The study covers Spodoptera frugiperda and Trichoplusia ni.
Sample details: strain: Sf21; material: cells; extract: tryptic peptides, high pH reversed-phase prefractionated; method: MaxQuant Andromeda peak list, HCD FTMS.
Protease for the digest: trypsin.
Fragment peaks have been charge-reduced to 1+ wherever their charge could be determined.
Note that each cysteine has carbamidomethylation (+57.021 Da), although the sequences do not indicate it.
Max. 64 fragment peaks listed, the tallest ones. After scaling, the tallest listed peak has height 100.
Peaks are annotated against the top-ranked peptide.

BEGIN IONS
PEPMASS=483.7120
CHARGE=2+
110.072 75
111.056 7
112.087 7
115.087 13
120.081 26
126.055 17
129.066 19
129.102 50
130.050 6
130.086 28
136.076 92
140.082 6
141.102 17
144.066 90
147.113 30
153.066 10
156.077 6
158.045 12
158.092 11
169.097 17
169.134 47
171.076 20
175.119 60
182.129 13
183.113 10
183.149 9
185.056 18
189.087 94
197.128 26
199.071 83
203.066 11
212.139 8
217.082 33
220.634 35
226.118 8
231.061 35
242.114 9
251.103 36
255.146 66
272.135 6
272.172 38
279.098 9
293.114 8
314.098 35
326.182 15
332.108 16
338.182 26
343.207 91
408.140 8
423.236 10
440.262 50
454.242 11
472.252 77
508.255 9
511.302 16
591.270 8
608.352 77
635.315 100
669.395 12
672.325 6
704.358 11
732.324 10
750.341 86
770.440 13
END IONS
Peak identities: 635.315 [y5], 189.087 [a2], 136.076 [Y immonium], 343.207 [y3], 750.341 [y6], 199.071 [b2-18], 472.252 [y4], 255.146 [y2-17], 175.119 [y1], 272.172 [y2], 251.103 [internal-DY-28], 314.098 [b3-18], 217.082 [b2], 141.102 [internal-AP-28], 169.097 [internal-AP], 332.108 [b3], 326.182 [y3-17], 158.092 [y1-17], 454.242 [y4-18], 279.098 [internal-DY], 293.114 [internal-YE], 408.140 [internal-DYE], 112.087 [R-17 immonium]
Top hit: DTDYEAPR - 99%
Mods: none
Calculated mass: 965.4090 Da
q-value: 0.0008
Neutral mass: 965.409 Da
Stretches of unproven order: D1-T2